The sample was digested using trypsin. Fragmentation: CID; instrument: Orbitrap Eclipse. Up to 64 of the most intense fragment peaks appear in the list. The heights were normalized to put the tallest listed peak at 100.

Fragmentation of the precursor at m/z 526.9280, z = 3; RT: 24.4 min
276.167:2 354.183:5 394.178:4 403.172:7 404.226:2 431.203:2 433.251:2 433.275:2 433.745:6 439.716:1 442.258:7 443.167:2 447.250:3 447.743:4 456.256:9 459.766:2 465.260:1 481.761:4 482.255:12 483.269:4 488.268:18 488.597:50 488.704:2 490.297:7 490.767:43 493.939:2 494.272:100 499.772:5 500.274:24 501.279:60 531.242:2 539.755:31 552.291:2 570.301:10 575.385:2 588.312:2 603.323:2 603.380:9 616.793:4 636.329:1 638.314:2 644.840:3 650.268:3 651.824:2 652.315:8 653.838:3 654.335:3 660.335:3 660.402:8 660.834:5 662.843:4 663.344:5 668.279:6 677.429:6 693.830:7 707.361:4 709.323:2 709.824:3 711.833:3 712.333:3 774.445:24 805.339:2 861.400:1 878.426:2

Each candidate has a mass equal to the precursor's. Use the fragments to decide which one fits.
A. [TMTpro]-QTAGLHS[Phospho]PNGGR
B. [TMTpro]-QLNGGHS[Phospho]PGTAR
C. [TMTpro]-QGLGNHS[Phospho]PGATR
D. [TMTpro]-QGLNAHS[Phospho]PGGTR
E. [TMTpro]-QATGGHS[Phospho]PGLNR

Best fit: C

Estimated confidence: 99%
Fragment ions:
276.167  y2
404.226  y4
501.279  y5
668.279  y6
805.339  y7
403.172  y7^2
488.704  y9^2
433.275  b1
490.297  b2
603.380  b3
660.402  b4
774.445  b5
456.256  b6^2
539.755  b7^2
616.793  b9^2
652.315  b10^2
483.269  y5-H2O
570.301  y6-H3PO4
650.268  y6-H2O
707.361  y7-H3PO4
354.183  y7-H3PO4^2
878.426  y9-H3PO4
439.716  y9-H3PO4^2
447.250  b6-H2O^2
447.743  b6-NH3^2
490.767  b7-H3PO4^2
531.242  b7-NH3^2
603.323  b10-H3PO4^2
693.830  b11-H2O^2
575.385  a3
494.272  precursor-H3PO4^3